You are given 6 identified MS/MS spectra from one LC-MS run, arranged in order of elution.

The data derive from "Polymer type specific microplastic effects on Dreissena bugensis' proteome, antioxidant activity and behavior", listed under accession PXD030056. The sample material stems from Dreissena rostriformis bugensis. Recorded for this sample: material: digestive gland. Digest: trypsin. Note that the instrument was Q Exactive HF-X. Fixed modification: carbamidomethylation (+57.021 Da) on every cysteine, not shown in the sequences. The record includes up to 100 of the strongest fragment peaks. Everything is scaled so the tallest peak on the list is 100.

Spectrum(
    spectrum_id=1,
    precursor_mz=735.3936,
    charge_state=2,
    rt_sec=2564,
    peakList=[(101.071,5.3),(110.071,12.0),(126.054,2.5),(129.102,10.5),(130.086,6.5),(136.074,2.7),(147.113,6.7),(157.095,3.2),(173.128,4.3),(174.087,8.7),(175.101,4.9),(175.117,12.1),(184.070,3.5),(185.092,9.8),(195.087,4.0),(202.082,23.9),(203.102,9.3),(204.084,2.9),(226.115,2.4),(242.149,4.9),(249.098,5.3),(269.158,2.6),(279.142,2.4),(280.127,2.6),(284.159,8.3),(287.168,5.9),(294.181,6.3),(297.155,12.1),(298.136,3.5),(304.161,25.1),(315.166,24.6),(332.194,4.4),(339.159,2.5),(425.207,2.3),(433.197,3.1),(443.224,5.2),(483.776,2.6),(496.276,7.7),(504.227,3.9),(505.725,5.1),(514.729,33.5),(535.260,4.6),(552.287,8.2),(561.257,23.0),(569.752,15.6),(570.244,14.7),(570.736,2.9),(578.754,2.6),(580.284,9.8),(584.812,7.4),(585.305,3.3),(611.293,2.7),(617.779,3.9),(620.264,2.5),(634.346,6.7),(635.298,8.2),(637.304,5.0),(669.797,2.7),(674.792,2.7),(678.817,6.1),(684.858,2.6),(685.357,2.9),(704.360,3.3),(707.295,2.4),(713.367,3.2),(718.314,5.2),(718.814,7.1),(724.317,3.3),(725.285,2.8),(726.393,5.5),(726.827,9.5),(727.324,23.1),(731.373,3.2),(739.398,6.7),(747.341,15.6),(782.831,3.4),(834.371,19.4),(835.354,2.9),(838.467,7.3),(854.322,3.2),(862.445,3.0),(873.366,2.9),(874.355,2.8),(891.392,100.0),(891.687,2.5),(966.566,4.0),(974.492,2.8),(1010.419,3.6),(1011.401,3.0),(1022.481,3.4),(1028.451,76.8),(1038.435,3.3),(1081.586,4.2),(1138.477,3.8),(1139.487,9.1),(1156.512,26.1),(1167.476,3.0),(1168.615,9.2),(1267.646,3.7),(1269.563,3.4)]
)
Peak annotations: 129.102 y1-H2O | 130.086 y1-NH3 | 147.113 y1 | 185.092 b2-H2O | 203.102 b2 | 284.159 b3-H2O | 294.181 y2 | 483.776 y8²⁺ | 496.276 y4 | 504.227 b5 | 584.812 y10²⁺ | 634.346 y11²⁺ | 726.393 parent-H2O²⁺ | 739.398 y6 | 838.467 y7 | 966.566 y8 | 1081.586 y9 | 1168.615 y10
What it could be:
  TTVSDKVKDTTFK (confidence 0.90)

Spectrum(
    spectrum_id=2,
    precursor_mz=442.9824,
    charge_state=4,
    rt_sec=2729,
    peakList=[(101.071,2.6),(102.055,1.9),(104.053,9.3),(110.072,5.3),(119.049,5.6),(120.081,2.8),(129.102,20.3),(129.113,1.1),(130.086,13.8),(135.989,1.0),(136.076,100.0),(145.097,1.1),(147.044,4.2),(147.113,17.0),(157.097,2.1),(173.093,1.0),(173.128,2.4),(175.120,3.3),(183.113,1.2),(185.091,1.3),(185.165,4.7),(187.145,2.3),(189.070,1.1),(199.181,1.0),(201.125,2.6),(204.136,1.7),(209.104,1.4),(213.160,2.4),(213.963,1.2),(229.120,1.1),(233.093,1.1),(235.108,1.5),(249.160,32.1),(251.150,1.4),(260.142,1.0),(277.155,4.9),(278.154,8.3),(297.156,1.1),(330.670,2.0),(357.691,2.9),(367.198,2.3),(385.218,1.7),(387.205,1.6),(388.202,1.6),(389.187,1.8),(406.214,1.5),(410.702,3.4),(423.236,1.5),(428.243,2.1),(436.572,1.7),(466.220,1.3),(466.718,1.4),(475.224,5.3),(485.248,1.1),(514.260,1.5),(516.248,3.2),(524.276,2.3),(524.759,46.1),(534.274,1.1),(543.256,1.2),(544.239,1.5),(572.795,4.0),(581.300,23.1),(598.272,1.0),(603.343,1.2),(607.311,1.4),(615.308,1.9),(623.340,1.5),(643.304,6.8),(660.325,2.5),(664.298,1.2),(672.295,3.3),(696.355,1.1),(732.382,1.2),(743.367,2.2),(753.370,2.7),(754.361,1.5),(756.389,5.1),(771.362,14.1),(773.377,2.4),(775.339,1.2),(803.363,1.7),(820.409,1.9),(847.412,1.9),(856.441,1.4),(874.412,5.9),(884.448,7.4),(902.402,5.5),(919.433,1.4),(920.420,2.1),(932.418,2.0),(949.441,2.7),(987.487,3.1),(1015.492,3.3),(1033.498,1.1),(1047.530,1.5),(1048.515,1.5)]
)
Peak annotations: 102.055 imm(E) | 110.072 imm(H) | 129.102 y1-H2O | 130.086 y1-NH3 | 147.113 y1 | 185.091 b2-H2O | 229.120 y4-H2O²⁺ | 357.691 y6-H2O²⁺ | 485.248 y13³⁺ | 524.276 b5 | 572.795 y10²⁺ | 603.343 y5 | 607.311 b6-H2O | 696.355 b13-H2O²⁺ | 732.382 y6 | 753.370 b14-H2O²⁺ | 847.412 y7 | 1047.530 y9
What it could be:
  TTLHATPSLDEKDNVK (confidence 0.90)

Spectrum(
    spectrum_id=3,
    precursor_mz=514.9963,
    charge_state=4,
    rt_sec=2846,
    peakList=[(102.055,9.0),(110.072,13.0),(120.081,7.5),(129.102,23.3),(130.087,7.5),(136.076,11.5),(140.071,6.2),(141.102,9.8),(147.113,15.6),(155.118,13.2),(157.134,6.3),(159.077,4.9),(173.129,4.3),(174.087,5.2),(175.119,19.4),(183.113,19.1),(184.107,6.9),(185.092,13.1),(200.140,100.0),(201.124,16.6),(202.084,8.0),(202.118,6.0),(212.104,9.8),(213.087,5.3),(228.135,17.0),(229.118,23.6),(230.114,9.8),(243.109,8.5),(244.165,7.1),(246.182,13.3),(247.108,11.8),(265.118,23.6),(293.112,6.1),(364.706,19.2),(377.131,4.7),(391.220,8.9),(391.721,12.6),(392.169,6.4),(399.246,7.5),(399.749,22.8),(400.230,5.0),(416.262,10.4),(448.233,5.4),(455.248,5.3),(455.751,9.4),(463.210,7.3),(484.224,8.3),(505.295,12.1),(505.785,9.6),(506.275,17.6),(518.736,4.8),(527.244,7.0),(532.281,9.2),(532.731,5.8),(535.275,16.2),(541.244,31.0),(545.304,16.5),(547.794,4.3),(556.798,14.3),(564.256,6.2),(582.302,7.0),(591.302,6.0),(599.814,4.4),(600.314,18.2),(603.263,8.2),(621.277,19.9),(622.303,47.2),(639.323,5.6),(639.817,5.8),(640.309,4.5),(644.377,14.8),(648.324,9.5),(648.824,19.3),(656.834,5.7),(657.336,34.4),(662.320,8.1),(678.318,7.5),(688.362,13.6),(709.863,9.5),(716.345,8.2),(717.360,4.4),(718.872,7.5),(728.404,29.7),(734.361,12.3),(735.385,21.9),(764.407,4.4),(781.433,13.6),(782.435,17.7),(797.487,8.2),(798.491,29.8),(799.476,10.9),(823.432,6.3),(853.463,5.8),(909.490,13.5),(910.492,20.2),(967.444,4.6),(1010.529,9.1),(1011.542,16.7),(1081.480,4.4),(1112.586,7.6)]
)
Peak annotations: 102.055 imm(E) | 110.072 imm(H) | 136.076 imm(Y) | 159.077 b2 | 175.119 y1 | 392.169 y3 | 463.210 y4 | 484.224 b9²⁺ | 532.731 b10-NH3²⁺ | 541.244 b10²⁺ | 564.256 y5 | 603.263 y6-H2O | 621.277 y6 | 622.303 y12-H2O²⁺ | 716.345 y7-H2O | 734.361 y7 | 967.444 b9 | 1081.480 b10
What it could be:
  TGVHHYTGNNIELGTACGR (confidence 0.99)
Likely co-fragmented peptide: NINSTTGAHVELQR (3+, m/z 513.93): 228.135 b2 | 416.262 y3 | 545.304 y4 | 644.377 y5 | 781.433 y6 | 909.490 y8

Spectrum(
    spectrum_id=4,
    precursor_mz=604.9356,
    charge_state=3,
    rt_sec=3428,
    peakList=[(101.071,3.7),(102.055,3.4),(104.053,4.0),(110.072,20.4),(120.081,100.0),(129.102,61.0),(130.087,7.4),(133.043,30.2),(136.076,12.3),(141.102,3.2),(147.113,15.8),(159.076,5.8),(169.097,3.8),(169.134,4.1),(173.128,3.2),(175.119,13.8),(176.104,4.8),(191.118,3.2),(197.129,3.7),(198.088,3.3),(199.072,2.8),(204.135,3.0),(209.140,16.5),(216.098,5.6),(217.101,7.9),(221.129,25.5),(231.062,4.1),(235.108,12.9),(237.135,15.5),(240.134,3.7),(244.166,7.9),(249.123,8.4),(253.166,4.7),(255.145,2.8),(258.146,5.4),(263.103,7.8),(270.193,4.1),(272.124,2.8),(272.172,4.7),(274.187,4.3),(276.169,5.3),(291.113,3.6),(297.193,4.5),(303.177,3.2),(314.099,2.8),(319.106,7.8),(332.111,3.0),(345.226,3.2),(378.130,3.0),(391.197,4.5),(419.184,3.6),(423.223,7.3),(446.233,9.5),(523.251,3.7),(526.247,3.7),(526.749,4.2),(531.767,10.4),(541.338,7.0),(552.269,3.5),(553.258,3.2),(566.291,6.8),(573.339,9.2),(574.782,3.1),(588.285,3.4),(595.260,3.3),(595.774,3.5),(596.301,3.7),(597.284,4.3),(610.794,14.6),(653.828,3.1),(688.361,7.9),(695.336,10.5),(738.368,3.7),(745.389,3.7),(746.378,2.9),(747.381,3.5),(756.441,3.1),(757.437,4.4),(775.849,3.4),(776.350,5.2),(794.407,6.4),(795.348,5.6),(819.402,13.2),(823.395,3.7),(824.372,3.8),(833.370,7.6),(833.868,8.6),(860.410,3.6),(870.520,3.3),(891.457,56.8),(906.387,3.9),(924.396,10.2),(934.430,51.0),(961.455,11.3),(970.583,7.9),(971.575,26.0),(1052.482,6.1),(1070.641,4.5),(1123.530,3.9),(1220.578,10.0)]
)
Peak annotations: 102.055 imm(E) | 120.081 imm(F) | 129.102 y1-H2O | 130.087 y1-NH3 | 147.113 y1 | 235.108 a2 | 258.146 y2-H2O | 263.103 b2 | 297.193 internal PAK | 314.099 internal DDT-H2O | 332.111 internal DDT | 378.130 b3 | 423.223 y3 | 526.749 y8²⁺ | 552.269 y4 | 553.258 y9-H2O²⁺ | 610.794 y10²⁺ | 775.849 y13²⁺ | 776.350 y13²⁺ isotope | 795.348 y6 | 833.370 y14²⁺ | 833.868 y14²⁺ isotope | 906.387 y7-H2O | 924.396 y7 | 1052.482 y8 | 1123.530 y9 | 1220.578 y10
What it could be:
  FDDTNPAKENEEFEK (confidence 0.99)
Likely co-fragmented peptide: FKDMDEVVAR (2+, m/z 605.30): 175.119 y1 | 276.169 b2 | 345.226 y3 | 391.197 b3 | 573.339 y5 | 688.361 y6 | 819.402 y7 | 934.430 y8

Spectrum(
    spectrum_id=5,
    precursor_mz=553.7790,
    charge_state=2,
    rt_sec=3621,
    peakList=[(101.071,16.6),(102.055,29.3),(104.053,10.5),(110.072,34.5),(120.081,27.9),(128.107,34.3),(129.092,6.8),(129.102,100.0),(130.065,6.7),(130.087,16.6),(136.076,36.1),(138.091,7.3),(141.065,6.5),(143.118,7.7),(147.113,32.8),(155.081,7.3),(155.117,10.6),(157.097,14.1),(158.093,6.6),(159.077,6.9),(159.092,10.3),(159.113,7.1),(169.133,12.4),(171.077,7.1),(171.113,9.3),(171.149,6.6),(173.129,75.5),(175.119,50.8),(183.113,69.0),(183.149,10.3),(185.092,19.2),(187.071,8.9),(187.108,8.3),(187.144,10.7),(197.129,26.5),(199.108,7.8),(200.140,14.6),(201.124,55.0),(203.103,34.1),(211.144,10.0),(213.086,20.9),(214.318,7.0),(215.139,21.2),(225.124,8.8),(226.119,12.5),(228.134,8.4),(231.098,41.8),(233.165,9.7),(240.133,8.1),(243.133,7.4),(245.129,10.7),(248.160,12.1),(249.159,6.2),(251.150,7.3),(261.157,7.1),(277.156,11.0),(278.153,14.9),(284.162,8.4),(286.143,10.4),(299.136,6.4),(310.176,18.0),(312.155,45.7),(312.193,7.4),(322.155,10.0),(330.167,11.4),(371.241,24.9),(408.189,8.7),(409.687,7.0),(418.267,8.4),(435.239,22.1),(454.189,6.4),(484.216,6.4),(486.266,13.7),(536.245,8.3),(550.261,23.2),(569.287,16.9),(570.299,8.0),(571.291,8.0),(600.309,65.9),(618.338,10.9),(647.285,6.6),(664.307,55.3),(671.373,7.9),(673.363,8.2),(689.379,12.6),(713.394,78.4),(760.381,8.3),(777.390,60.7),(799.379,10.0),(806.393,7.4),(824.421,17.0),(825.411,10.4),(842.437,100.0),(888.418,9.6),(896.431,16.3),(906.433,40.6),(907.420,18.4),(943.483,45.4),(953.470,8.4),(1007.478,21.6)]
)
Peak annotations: 102.055 imm(E) | 104.053 imm(M) | 158.093 y1-NH3 | 173.129 a2 | 175.119 y1 | 183.113 b2-H2O | 201.124 b2 | 312.155 b3-H2O | 322.155 y2 | 330.167 b3 | 371.241 y3-CH4SO | 435.239 y3 | 486.266 y4-CH4SO | 550.261 y4 | 600.309 y5-CH4SO | 647.285 y5-NH3 | 664.307 y5 | 713.394 y6-CH4SO | 777.390 y6 | 842.437 y7-CH4SO | 888.418 y7-H2O | 906.433 y7 | 943.483 y8-CH4SO | 1007.478 y8
What it could be:
  VTELNDLM[+15.9949]R (confidence 0.99)

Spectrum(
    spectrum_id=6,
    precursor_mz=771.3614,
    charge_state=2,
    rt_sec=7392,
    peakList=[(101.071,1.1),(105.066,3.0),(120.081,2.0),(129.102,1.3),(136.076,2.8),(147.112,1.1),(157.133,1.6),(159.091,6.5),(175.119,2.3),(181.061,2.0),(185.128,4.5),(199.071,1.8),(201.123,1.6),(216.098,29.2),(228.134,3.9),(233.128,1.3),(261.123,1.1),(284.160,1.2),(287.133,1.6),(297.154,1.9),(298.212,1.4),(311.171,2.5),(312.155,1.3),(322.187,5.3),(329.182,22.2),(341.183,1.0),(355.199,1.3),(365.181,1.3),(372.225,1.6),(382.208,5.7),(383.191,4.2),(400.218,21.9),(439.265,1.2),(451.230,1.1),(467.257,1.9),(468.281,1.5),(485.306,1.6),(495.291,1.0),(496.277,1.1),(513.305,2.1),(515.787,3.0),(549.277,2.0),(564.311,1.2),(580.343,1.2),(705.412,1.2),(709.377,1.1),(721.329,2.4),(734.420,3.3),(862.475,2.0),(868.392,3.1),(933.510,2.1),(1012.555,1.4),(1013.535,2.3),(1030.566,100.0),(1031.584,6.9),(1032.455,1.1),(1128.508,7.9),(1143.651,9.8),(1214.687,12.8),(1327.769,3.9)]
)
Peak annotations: 120.081 imm(F) | 136.076 imm(Y) | 159.091 imm(W) | 175.119 y1 | 228.134 b2 | 549.277 y4 | 721.329 y6 | 868.392 y7 | 1128.508 y9
What it could be:
  LNWPYFGDYNPR (confidence 0.90)
Likely co-fragmented peptide: SQIAIPAQGLIEFR (2+, m/z 771.94): 216.098 b2 | 322.187 y2 | 329.182 b3 | 400.218 b4 | 451.230 y3 | 513.305 b5 | 564.311 y4 | 734.420 y6 | 862.475 y7 | 933.510 y8 | 1030.566 y9 | 1143.651 y10 | 1214.687 y11 | 1327.769 y12